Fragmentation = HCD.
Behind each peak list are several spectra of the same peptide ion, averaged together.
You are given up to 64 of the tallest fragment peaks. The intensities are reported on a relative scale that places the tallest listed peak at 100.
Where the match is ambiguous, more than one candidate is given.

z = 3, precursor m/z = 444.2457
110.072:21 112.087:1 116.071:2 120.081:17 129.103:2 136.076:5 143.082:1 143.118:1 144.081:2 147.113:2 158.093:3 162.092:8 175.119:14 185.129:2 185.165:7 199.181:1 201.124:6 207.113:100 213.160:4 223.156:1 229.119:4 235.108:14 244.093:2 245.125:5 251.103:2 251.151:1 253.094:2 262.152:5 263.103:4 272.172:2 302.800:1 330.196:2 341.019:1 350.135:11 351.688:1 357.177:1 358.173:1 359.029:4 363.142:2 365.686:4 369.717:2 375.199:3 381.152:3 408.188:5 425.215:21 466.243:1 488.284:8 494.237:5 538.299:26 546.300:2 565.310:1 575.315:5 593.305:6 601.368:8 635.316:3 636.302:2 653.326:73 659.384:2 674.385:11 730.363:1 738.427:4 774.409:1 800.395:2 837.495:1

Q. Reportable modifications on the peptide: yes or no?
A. No, none to report.

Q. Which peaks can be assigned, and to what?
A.
y1 175.12
y3 375.20
y4 488.28
y5 601.37
y6 738.43
y6(2+) 369.72
y7 837.50
b2 253.09
b3 381.15
b4 494.24
b5 593.31
b6 730.36
b6(2+) 365.69
y1-NH3 158.09
y3-NH3 358.17
b3-H2O 363.14
a4 466.24
a5 565.31
DQL internal 357.18
immonium H 110.07
immonium R-NH3 112.09

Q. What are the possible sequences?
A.
#1 HDQLVHLIAER [99%]

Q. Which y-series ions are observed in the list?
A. y1, y3, y4, y5, y6 and y7.

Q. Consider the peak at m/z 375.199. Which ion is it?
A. m/z 375.199 is due to y3, that is, the last 3 residues (AER), charge 1+.

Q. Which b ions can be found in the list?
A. b2, b3, b4, b5 and b6.